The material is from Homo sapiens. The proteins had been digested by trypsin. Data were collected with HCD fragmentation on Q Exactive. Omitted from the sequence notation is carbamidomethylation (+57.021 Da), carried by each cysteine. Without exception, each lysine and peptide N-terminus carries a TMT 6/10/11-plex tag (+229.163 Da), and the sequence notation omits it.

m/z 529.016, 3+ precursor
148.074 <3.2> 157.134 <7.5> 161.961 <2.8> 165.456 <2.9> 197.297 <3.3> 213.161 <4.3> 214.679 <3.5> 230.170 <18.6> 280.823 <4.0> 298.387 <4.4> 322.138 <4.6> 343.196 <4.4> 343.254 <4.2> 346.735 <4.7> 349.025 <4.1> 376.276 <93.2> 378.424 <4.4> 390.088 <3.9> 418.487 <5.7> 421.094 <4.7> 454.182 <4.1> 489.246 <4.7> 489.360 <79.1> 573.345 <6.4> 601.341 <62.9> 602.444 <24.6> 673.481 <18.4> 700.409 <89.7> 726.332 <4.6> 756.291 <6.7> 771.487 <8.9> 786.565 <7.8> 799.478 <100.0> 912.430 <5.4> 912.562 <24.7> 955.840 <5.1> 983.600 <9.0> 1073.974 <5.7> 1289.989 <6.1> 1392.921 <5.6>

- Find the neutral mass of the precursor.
  By the relation M = (m/z − 1.00728) × 3, M is 1584.026 Da.

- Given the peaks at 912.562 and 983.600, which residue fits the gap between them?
  The distance between the peaks is 71.038, which fits the residue mass of alanine (A), 71.037.

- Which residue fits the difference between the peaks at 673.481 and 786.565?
  The match is leucine or isoleucine (L/I): gap 113.084, residue mass 113.084.

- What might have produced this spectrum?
  LEEVVLALLK
Confidence in the match: high
Also possible: none found

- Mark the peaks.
  376.28: y1
489.36: y2
602.44: y3
673.48: y4
786.57: y5
343.25: b1
601.34: b3
700.41: b4
799.48: b5
912.56: b6
983.60: b7
573.35: a3
771.49: a5
213.16: internal VL
230.17: intact tag

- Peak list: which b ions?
  b1, b3, b4, b5, b6 and b7.

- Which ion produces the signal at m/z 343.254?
  The ion observed at m/z 343.254 is b1. It represents the first residue (L), charge 1+.